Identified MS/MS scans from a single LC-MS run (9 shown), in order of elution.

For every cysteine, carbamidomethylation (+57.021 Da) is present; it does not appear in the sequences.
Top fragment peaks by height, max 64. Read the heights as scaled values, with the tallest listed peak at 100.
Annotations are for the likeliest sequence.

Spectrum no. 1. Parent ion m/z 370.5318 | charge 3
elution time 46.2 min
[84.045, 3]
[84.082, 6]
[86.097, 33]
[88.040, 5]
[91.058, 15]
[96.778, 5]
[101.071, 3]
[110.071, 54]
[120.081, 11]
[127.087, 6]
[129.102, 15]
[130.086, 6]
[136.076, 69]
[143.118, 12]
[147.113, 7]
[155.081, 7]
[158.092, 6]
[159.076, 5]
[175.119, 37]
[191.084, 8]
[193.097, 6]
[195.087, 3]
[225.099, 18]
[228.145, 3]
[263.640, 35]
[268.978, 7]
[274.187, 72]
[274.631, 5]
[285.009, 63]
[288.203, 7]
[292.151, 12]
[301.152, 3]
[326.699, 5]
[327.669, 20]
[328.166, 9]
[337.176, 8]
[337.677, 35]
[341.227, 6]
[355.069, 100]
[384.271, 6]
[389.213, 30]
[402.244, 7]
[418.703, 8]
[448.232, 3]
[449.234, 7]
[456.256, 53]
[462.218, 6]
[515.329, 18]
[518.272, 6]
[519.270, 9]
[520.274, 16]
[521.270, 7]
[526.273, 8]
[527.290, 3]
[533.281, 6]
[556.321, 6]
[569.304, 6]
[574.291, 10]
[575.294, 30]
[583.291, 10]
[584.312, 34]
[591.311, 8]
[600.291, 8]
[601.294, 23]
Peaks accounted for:
mz,ion
175.119,y1
274.187,y2
389.213,y3
526.273,y4
263.640,y4^2
583.291,y5
292.151,y5^2
327.669,y6^2
228.145,b2
341.227,b3
456.256,b4
527.290,b5
584.312,b6
418.703,b8^2
158.092,y1-17
556.321,a6
195.087,internal-GH
86.097,Imm-L/I
88.040,Imm-D
110.071,Imm-H
Putative IDs: {"RALDAGHDVR": 0.99}
Molecular formula: C45H76N18O15; Stretches of unproven order: R1-A2

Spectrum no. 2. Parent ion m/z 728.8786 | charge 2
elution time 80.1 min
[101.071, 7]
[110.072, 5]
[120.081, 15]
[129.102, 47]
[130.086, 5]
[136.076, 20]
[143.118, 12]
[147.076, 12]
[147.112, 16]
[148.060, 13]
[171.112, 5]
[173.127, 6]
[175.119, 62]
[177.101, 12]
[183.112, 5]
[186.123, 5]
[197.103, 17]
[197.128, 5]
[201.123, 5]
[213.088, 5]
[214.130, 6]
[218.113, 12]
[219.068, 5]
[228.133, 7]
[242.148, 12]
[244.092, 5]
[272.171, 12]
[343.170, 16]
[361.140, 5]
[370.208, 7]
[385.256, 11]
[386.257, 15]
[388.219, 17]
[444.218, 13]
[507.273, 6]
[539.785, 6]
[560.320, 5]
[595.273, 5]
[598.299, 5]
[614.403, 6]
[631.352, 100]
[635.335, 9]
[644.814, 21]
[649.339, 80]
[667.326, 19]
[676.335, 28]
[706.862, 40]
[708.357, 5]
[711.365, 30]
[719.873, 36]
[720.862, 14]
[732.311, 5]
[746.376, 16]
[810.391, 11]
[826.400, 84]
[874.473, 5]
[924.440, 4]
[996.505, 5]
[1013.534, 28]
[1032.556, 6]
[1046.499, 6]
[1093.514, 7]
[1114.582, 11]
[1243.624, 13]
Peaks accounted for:
mz,ion
175.119,y1
631.352,y6
746.376,y7
1013.534,y10
507.273,y10^2
1114.582,y11
1243.624,y12
214.130,b2
343.170,b3
444.218,b4
711.365,b7
826.400,b8
996.505,b10
598.299,b12^2
197.103,b2-17
595.273,b6-17
719.873,precursor-18^2
143.118,internal-AV-28
171.112,internal-AV
242.148,internal-LQ
370.208,internal-GLQA
101.071,Imm-Q
Putative IDs: {"GRETPAVDGLQASR": 0.99}
Molecular formula: C59H101N21O22; Stretches of unproven order: G1-R2, P5-V7, G9-L10, Q11-A12

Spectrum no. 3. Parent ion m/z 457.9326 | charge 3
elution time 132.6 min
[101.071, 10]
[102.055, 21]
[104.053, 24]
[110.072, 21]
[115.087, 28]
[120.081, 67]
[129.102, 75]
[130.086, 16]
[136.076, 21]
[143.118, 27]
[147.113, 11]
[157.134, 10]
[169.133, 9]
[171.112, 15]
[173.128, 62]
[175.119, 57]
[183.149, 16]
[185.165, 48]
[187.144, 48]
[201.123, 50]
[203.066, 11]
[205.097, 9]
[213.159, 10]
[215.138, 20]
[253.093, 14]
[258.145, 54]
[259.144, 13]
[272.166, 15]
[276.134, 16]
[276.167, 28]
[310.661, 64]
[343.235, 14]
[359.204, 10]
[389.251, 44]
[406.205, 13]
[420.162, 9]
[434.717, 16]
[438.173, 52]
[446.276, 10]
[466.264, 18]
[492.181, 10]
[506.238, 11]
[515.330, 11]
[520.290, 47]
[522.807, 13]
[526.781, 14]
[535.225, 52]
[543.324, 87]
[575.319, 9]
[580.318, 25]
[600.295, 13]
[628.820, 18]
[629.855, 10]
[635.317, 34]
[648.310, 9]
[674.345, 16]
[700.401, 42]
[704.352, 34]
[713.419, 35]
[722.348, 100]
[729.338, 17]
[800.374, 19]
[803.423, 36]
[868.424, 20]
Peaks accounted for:
mz,ion
175.119,y1
446.276,y4
575.319,y5
704.352,y6
803.423,y7
466.264,y8^2
522.807,y9^2
580.318,y10^2
629.855,y11^2
213.159,b2
185.165,a2
102.055,Imm-E
Putative IDs: {"LVDLKVEEASLR": 0.99}
Molecular formula: C60H106N16O20; Stretches of unproven order: A9-L11
Looks chimeric with: ANHDPISDMLTR/3 at m/z 457.22, with y2 276.167, y3 389.251, b4 438.173, y4 520.290, b5 535.225, y5 635.317, b6 648.310, y6 722.348

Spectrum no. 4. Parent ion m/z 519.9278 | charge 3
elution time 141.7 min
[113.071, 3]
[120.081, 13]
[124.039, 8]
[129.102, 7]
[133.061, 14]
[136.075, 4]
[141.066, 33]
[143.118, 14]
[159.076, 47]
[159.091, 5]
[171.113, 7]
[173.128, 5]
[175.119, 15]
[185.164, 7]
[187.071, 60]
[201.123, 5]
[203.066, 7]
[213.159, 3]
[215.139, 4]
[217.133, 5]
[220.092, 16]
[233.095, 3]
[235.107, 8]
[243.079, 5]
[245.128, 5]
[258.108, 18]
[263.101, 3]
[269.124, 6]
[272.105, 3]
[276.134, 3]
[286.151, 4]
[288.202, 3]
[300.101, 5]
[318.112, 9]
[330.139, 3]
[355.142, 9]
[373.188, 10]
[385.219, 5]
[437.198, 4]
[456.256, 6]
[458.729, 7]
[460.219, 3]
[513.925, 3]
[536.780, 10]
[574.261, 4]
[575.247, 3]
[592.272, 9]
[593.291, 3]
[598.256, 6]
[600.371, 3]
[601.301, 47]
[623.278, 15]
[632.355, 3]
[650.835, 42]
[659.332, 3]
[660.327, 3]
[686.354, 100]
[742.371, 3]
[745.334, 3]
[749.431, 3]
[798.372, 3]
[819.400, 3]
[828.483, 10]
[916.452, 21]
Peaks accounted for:
mz,ion
175.119,y1
437.198,y3
623.278,y4
819.400,y6
916.452,y7
458.729,y7^2
536.780,y8^2
601.301,y9^2
650.835,y10^2
686.354,y11^2
187.071,b2
258.108,b3
159.076,a2
513.925,precursor-18^3
143.118,internal-AV-28
171.113,internal-AV
286.151,internal-ER
385.219,internal-VER
456.256,internal-AVER
159.091,Imm-W
Putative IDs: {"GEAVERPPVWMMR": 0.99}
Molecular formula: C68H108N20O18S2; Stretches of unproven order: G1-E2, P8-V9

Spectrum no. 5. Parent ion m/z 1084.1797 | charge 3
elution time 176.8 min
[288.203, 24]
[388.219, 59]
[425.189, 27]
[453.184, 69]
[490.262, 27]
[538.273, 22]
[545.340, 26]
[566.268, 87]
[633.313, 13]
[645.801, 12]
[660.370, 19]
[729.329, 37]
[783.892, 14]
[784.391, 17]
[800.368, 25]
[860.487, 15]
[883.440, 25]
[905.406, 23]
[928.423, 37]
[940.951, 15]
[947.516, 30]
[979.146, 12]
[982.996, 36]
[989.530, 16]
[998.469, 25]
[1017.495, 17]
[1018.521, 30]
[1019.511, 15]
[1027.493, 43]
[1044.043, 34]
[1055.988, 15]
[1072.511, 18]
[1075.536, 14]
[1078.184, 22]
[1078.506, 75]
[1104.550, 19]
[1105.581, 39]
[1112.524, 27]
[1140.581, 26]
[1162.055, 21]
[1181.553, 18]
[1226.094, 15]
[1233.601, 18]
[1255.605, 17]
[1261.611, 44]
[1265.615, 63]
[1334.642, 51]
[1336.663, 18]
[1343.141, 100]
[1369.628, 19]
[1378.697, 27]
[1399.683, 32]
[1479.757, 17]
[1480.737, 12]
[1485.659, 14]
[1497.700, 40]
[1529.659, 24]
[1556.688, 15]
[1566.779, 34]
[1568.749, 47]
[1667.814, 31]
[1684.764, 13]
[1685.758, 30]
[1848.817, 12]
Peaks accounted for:
mz,ion
288.203,y2
545.340,y4
660.370,y5
860.487,y7
947.516,y8
1105.581,y10
1265.615,y11
633.313,y11^2
1378.697,y12
1479.757,y13
1566.779,y14
783.892,y14^2
883.440,y16^2
940.951,y17^2
998.469,y18^2
1055.988,y19^2
1112.524,y20^2
1162.055,y21^2
1226.094,y22^2
1261.611,y23^2
1343.141,y24^2
1399.683,y25^2
979.146,y26^3
453.184,b4
566.268,b5
729.329,b6
800.368,b7
928.423,b8
1027.493,b9
1140.581,b10
1255.605,b11
1485.659,b13
1556.688,b14
1684.764,b15
425.189,a4
538.273,a5
1078.184,precursor-18^3
1078.506,precursor-17^3
784.391,y14^2 M+1
Putative IDs: {"SNNHIYAQVIDDDAQSTLCSASTVDKELR": 0.99}
Molecular formula: C134H216N40O52S; Stretches of unproven order: S1-N3, S20-A21, T23-V24, K26-E27, L28-R29

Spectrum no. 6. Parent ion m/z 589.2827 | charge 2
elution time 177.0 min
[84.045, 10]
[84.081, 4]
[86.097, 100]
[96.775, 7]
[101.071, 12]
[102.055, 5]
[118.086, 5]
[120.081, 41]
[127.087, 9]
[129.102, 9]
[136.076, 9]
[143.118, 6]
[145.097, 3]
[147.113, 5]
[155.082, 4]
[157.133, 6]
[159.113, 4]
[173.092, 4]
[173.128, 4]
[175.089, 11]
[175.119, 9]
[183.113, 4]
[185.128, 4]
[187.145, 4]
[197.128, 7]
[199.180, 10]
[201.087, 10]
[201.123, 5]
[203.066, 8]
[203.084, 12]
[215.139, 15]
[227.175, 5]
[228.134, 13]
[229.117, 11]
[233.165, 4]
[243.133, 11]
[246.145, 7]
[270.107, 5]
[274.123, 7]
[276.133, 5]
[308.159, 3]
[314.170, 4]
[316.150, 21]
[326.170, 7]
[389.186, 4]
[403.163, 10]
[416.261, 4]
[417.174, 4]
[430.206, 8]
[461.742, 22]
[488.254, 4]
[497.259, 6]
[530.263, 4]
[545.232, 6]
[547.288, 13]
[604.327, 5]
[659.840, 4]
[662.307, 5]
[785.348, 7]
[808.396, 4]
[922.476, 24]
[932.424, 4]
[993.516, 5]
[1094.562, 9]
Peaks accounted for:
mz,ion
118.086,y1
246.145,y2
547.288,y5
662.307,y6
203.084,b2
274.123,b3
403.163,b4
785.348,b8
932.424,b9
228.134,y2-18
229.117,y2-17
530.263,y5-17
175.089,a2
270.107,internal-DPG
314.170,internal-AEI
326.170,internal-IDP
417.174,internal-DPGF
430.206,internal-PGFQ
84.045,Imm-E-18
86.097,Imm-L/I
101.071,Imm-Q
102.055,Imm-E
120.081,Imm-F
Putative IDs: {"AMAEIDPGFQV": 0.99}
Molecular formula: C52H80N12O17S; Stretches of unproven order: A1-M2, P7-G8

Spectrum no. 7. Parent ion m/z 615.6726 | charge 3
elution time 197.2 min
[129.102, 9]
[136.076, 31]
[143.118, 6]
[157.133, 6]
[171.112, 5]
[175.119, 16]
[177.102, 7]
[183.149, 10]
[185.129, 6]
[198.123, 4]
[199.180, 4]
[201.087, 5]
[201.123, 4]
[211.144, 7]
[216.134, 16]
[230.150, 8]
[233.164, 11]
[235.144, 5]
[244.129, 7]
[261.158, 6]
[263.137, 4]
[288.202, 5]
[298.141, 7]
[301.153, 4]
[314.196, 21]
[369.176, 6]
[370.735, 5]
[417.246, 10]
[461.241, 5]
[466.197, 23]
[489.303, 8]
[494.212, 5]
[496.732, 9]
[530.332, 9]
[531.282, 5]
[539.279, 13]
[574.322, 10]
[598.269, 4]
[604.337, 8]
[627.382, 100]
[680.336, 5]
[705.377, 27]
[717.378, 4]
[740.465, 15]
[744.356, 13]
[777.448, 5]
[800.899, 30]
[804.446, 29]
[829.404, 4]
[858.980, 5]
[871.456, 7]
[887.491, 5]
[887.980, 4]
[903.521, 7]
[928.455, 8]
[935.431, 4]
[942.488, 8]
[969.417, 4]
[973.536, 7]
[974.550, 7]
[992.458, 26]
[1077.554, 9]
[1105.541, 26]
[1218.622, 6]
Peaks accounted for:
mz,ion
175.119,y1
417.246,y3
530.332,y4
627.382,y5
314.196,y5^2
740.465,y6
370.735,y6^2
777.448,y13^2
858.980,y14^2
887.491,y15^2
935.431,b8
992.458,b9
496.732,b9^2
1105.541,b10
1218.622,b11
1077.554,a10
143.118,internal-GI-28
171.112,internal-GI
183.149,internal-LP-28
211.144,internal-LP
136.076,Imm-Y
Putative IDs: {"AGYNRPFEGILPILER": 0.99}
Molecular formula: C85H133N23O23; Stretches of unproven order: N4-E8, L14-E15

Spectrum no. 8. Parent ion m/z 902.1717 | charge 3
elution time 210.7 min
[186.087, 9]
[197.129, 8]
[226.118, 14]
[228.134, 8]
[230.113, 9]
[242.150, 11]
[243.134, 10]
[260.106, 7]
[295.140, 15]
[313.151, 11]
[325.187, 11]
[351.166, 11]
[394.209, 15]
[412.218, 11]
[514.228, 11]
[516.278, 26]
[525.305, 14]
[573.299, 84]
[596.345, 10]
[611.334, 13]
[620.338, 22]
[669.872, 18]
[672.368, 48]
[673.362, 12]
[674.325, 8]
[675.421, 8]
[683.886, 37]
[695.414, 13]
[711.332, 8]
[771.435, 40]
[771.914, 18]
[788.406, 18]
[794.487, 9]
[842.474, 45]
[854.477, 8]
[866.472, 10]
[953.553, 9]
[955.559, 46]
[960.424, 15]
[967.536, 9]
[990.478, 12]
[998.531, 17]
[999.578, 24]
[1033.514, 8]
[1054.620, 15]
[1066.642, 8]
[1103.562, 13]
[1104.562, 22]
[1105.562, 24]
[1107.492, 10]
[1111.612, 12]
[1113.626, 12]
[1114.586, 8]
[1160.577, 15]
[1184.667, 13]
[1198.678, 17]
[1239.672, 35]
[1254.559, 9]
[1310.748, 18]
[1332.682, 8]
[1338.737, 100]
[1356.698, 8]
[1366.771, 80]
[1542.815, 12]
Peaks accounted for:
mz,ion
516.278,y6
573.299,y7
672.368,y8
771.435,y9
842.474,y10
955.559,y11
1054.620,y12
1198.678,y14
1366.771,y16
683.886,y16^2
186.087,b2
998.531,b9
1111.612,b10
1239.672,b11
620.338,b11^2
1338.737,b12
669.872,b12^2
967.536,b19^2
866.472,b8-17
611.334,b11-18^2
1310.748,a12
197.129,internal-VP
226.118,internal-PAG
228.134,internal-QV
230.113,internal-QT
242.150,internal-LQ
313.151,internal-PAGS
325.187,internal-QVP
412.218,internal-PAGSV
525.305,internal-PAGSVL
Putative IDs: {"GQTVLDRLDLQVPAGSVLAVVGPSGAGK": 0.90}
Molecular formula: C118H202N34O38; Stretches of unproven order: G1-Q2, T3-D9, P13-A14, G15-S16, P23-K28

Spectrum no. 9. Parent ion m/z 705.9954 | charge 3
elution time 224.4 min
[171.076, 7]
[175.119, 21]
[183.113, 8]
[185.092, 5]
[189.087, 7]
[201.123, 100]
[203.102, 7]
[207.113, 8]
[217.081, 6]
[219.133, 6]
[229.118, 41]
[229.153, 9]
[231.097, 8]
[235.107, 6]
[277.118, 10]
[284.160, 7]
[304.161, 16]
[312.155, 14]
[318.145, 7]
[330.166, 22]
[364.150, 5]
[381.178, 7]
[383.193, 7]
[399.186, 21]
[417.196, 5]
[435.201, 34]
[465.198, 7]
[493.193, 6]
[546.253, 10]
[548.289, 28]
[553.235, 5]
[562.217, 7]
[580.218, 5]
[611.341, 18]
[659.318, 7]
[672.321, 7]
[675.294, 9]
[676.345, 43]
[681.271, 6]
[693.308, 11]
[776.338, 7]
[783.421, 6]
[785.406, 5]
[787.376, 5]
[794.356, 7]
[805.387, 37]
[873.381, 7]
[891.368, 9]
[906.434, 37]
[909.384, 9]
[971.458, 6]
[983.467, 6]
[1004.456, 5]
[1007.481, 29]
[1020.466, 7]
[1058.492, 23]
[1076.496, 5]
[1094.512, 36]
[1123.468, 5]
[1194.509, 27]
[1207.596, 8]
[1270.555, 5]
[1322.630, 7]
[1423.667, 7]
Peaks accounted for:
mz,ion
175.119,y1
304.161,y2
435.201,y3
548.289,y4
676.345,y5
805.387,y6
906.434,y7
1007.481,y8
1094.512,y9
1207.596,y10
1322.630,y11
1423.667,y12
229.118,b2
330.166,b3
417.196,b4
693.308,b6
794.356,b7
909.384,b8
659.318,y5-17
787.376,y6-18
1076.496,y9-18
312.155,b3-18
399.186,b4-18
546.253,b5-18
675.294,b6-18
776.338,b7-18
891.368,b8-18
1004.456,b9-18
201.123,a2
1058.492,precursor^2
171.076,internal-TS-18
185.092,internal-TT-18
189.087,internal-TS
203.102,internal-TT
207.113,internal-SF-28
217.081,internal-TD
231.097,internal-ET
235.107,internal-SF
277.118,internal-FE
364.150,internal-SFE
465.198,internal-TSFE
493.193,internal-FETD
Putative IDs: {"DLTSFETDLSTTEQLMER": 0.99}
Molecular formula: C88H142N22O36S; Stretches of unproven order: D1-L2, F5-E6

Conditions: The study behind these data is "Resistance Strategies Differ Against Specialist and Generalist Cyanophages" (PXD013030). The sample: organism: Synechococcus; treatment: cyanophage infection. Proteins were cut into peptides with trypsin. These are HCD spectra acquired on Q Exactive.